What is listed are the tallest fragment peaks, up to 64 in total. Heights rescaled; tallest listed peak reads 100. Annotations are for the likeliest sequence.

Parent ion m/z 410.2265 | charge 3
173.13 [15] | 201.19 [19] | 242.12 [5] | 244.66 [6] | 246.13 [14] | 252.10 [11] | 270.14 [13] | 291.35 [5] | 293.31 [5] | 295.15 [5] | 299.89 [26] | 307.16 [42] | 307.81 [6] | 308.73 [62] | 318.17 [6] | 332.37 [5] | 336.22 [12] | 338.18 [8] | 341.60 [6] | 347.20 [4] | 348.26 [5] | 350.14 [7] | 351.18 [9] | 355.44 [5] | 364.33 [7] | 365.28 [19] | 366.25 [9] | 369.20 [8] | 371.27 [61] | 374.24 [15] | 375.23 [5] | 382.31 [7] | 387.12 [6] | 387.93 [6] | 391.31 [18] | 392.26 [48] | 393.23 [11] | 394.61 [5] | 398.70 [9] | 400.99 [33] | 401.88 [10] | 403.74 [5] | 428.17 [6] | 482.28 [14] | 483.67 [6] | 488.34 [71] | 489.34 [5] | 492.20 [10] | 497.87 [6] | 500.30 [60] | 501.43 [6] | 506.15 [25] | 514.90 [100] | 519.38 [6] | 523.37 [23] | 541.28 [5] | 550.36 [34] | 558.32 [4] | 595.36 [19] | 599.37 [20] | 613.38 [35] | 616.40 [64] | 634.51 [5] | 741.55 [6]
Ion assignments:
173.13,a(2)
201.19,b(2)
244.66,y(4)++
246.13,y(2)
307.16,b(6)++
308.73,y(5)++
365.28,y(6)++
369.20,b(4)-H2O
371.27,b(7)++
374.24,y(3)
375.23,y(3) isotope
387.12,b(4)
482.28,b(5)-H2O
488.34,y(4)
489.34,y(4) isotope
492.20,b(9)++
500.30,b(5)
501.43,b(5) isotope
514.90,y(9)++
595.36,b(6)-H2O
613.38,b(6)
616.40,y(5)
741.55,b(7)
Call: TVGELIQNQAR 0.99
Mods: none; Mass error: +0.4 ppm; Cleavages seen: 7 of 10; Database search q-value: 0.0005

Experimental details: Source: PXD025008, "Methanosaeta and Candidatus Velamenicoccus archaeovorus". Conditions of this sample: run type: fraction series; organism: Methanosaeta and Candidatus Velamenicoccus archaeovorus (enrichment culture); material: cells; medium: methanogenic medium with limonene as carbon source; fraction: gel slice 02. The peptides come from proteins digested with trypsin. Spectra were recorded on LTQ Orbitrap Velos using CID fragmentation. Fragments were measured at unit resolution, so match them within 0.5 m/z.